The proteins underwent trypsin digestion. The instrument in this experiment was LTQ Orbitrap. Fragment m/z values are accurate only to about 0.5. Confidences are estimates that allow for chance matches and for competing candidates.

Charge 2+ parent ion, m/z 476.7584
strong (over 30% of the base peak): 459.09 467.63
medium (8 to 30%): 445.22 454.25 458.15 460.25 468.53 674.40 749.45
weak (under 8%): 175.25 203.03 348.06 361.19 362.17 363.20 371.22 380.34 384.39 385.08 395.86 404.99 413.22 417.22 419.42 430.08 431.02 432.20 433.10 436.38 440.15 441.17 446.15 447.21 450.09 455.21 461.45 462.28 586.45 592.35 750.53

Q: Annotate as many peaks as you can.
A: {"361.19": "y3", "460.25": "y4", "467.63": "precursor-18^2", "592.35": "b5", "674.40": "y6"}

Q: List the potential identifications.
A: DYTLVVSR - 98%

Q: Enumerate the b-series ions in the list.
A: b5.

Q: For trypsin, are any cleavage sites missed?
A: No, none.

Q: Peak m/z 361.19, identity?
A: m/z 361.19 corresponds to y3, i.e. the last 3 residues (VSR), charge 1+.